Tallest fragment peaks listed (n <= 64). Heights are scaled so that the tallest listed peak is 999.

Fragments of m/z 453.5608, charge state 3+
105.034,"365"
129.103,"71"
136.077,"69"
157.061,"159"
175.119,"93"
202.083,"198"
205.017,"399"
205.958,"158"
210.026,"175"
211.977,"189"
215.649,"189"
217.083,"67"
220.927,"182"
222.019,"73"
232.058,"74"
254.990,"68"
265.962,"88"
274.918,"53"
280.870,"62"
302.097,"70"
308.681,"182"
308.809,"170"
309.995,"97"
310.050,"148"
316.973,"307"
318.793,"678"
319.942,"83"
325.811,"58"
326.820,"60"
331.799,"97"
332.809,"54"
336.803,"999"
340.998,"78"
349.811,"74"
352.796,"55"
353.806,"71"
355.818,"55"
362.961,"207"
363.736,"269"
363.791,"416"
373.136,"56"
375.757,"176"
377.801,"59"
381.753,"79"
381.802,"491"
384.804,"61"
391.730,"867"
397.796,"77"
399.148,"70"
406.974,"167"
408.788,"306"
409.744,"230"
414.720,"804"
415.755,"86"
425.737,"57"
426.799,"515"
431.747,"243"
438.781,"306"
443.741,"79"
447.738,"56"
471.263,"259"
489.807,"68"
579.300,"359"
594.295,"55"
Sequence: SNSEIPDADVRR - confident
Elemental formula: C54H91N19O22 | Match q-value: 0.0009 | From protein: Uncharacterized protein (Tc00.1047053506519.120, Q4DFE8) | Protein's organism: Trypanosoma cruzi | Measured neutral mass: 1357.661 Da | Residues the ladder does not order: S1-N2, S3-E4, P6-D7, A8-D9, V10-R11
Fragment ions: 175.119 = y1; 202.083 = b2; 215.649 = y3 2+; 308.681 = y5 2+; 414.720 = y7 2+; 471.263 = y8 2+; 579.300 = y10 2+

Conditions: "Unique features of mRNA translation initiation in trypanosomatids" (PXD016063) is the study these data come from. Organisms in this study: Leishmania tarentolae and Trypanosoma cruzi strain CL Brener. The study determines the cryo-EM structure of the 43S pre-initiation complex from Trypanosoma cruzi and compares features with mammals. Mass spectrometry identified the protein composition of purified initiation complexes, including a kinetoplastid-specific DDX60-like helicase. Enzyme used for proteolysis: trypsin. Instrument used: Q Exactive.